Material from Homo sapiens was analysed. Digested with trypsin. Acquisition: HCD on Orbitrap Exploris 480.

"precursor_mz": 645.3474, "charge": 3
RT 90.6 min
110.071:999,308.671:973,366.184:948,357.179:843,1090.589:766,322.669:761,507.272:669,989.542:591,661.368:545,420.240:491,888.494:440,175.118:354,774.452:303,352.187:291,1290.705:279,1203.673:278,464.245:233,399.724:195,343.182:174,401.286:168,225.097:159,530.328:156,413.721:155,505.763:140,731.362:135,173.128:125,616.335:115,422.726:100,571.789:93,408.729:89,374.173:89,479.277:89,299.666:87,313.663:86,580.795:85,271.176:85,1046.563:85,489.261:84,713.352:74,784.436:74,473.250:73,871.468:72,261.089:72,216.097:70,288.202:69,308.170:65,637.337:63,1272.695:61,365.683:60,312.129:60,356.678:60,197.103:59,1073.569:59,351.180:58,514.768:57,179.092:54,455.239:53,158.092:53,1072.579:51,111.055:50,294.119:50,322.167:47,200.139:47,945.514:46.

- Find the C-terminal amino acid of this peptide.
  R, arginine.

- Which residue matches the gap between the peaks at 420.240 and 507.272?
  The distance between the peaks is 87.032, which fits the residue mass of serine (S), 87.032.

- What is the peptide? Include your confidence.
  [TMTpro]-DSHSLTTNIMEILR (0.99)

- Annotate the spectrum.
  110.071 → immonium H
158.092 → y1-NH3
175.118 → y1
197.103 → int(SH-CO)
216.097 → int(TN)
225.097 → int(SH)
261.089 → int(ME)
271.176 → y2-NH3
288.202 → y2
294.119 → int(SHS-H2O)
312.129 → int(SHS)
313.663 → b3-H2O++
322.669 → b3++
357.179 → b4-H2O++
366.184 → b4++
374.173 → int(IME)
401.286 → y3
413.721 → b5-H2O++
420.240 → b1
422.726 → b5++
464.245 → b6-H2O++
473.250 → b6++
479.277 → a2
489.261 → b2-H2O
507.272 → b2
514.768 → b7-H2O++
530.328 → y4
571.789 → b8-H2O++
580.795 → b8++
616.335 → a3
637.337 → b9++
661.368 → y5
713.352 → b4-H2O
731.362 → b4
774.452 → y6
871.468 → y7-NH3
888.494 → y7
989.542 → y8
1072.579 → y9-H2O
1073.569 → y9-NH3
1090.589 → y9
1203.673 → y10
1272.695 → y11-H2O
1290.705 → y11

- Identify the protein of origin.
  Fibrinogen alpha chain (FGA, P02671), residues 101 to 114.